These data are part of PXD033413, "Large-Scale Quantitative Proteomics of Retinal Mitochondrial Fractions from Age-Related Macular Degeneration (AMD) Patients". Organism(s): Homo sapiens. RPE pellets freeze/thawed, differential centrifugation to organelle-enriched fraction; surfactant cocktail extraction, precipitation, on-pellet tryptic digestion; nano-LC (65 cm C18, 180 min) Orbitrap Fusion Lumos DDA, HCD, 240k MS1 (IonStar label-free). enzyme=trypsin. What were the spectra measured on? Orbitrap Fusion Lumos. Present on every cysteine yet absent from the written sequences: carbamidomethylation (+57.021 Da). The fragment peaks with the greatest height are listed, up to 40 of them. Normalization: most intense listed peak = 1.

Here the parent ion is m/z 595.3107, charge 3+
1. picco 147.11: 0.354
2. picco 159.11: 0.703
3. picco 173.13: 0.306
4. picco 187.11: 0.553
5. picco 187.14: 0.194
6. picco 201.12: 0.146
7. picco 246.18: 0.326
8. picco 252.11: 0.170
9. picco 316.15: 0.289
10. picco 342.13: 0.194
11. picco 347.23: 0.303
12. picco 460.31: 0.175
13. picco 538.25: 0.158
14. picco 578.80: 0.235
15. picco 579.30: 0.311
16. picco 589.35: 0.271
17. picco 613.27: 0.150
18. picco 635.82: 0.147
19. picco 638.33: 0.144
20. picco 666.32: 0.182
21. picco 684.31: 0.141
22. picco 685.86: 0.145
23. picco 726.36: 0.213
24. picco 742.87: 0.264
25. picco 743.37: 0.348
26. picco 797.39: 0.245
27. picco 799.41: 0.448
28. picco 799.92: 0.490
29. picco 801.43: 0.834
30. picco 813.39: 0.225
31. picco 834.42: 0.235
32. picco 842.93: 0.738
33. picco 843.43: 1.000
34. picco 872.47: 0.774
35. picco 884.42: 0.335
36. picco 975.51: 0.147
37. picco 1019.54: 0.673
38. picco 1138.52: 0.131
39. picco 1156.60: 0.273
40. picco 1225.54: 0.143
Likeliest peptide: VSLDVNHFAPDELTVK (0.99)
Modified residues: none | Chemical formula: C80H126N20O26 | Cleavages seen: 13 of 15 | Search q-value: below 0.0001 | From protein: Heat shock protein beta-1 (HSPB1, P04792) | Species: Homo sapiens
Fragment assignments:
- y1, 147.11
- a2, 159.11
- internal-SL-28, 173.13
- b2, 187.11
- internal-SL, 201.12
- y2, 246.18
- internal-NH, 252.11
- internal-SLD, 316.15
- internal-PDE, 342.13
- y3, 347.23
- y4, 460.31
- y10^2, 578.80
- y5, 589.35
- y11^2, 635.82
- y13^2, 742.87
- y13^2 M+1, 743.37
- y14^2, 799.41
- y14^2 M+1, 799.92
- y7, 801.43
- y15-17^2, 834.42
- y15^2, 842.93
- y15^2 M+1, 843.43
- y8, 872.47
- y9, 1019.54
- y10, 1156.60